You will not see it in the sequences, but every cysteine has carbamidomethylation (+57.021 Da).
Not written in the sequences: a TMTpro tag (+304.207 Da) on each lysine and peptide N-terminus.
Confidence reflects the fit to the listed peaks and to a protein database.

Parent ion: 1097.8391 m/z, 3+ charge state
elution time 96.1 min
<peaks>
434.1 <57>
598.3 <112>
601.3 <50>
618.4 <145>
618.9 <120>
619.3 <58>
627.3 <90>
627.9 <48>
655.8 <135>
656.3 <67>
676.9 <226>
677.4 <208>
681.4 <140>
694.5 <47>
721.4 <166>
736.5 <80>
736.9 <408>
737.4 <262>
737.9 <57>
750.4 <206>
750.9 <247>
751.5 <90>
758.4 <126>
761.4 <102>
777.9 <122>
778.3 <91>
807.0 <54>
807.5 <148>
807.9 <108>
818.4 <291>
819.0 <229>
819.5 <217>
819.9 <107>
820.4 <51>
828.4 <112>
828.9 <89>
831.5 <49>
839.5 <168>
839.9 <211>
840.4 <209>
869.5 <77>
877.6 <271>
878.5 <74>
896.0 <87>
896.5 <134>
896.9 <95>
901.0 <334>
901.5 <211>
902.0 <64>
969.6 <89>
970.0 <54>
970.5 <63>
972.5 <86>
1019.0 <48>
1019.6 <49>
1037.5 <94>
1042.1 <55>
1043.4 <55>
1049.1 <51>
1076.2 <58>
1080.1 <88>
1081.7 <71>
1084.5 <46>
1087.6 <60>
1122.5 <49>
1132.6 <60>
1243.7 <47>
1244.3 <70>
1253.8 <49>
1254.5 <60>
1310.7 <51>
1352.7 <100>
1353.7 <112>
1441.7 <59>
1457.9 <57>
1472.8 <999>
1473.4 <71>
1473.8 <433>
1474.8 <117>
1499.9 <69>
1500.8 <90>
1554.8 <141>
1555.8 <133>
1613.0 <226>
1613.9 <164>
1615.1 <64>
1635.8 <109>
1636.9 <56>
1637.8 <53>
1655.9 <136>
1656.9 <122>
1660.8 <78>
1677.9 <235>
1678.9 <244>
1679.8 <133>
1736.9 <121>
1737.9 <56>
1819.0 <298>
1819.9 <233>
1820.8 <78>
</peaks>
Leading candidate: DFNPVCGTDMITYPNECTLCM[Oxidation]K isolated at M+1
Probability correct: 65%
Other candidates: DFNPVCGTDMITYPN[Deamidated]ECTLCM[Oxidation]K 20%; other 15%
The extra dalton could be deamidation or an isotope peak.
Observed mass: 3290.495 Da (M+1 peak)
Ions assigned (best match):
1472.8  y9
736.9  y9++
901.0  b13-H2O++
1819.0  b13
818.4  y10++
877.6  b5
1819.9  b13 M+1
1554.8  b11
681.4  b3
1655.9  b12
1555.8  b11 M+1
758.4  y3
1656.9  b12 M+1
777.9  b11++
1736.9  y11
598.3  y2
828.4  b12++
1635.8  y10
1037.5  b6
1080.1  b16++
972.5  y5
878.5  b5 M+1
1132.6  y6
1441.7  b10
1636.9  y10 M+1
1737.9  y11 M+1
1310.7  b9
1019.6  b6-H2O
1243.7  y7-H2O

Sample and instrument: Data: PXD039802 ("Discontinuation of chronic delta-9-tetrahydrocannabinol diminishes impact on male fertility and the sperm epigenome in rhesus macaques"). Organism(s): Macaca mulatta. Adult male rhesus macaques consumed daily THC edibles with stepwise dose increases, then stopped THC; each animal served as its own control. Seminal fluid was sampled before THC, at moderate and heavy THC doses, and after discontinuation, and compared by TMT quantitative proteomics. Sample conditions: run type: fraction series; material: seminal fluid; mixed conditions: pre-THC, moderate THC, heavy THC and post-discontinuation samples plus pooled reference. The digestion used trypsin. Instrument for these spectra: Orbitrap Fusion. Fragments were measured at unit resolution, so match them within 0.5 m/z.